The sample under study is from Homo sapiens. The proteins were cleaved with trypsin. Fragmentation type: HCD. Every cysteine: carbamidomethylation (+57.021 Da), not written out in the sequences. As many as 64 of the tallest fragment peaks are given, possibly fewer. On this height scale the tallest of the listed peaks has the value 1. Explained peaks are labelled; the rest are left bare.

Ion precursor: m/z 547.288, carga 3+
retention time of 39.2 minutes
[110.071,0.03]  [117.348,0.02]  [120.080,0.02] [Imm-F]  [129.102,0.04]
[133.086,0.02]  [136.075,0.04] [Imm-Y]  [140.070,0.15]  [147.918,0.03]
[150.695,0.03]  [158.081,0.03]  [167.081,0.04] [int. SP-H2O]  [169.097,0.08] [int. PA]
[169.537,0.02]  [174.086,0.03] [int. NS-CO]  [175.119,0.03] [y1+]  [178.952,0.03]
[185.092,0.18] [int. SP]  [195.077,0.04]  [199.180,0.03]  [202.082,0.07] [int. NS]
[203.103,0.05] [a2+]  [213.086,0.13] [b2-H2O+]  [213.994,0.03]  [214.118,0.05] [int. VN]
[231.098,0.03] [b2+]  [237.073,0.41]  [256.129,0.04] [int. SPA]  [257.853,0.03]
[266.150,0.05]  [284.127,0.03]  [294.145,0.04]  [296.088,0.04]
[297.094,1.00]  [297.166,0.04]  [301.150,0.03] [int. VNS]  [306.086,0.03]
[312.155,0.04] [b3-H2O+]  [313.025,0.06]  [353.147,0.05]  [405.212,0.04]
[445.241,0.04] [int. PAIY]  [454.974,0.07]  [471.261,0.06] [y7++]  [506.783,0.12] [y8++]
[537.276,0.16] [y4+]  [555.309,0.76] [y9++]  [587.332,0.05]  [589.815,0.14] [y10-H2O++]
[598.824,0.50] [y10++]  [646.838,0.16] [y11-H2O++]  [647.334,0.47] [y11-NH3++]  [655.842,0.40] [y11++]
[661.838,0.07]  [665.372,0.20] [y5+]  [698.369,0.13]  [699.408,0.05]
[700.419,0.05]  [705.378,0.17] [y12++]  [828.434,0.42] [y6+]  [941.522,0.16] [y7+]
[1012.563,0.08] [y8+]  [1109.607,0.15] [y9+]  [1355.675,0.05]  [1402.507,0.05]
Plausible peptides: {"ETVNSPAIYKFQSR": 0.99}
Modified residues: none | Chemical formula: C73H114N20O23 | Theoretical neutral mass: 1638.8366 Da | Backbone bonds with an ion: 10 of 13 | Source protein: Probable U3 small nucleolar RNA-associated protein 11 (UTP11, Q9Y3A2) | Location: 237-250 | Precursor neutral mass: 1638.842 Da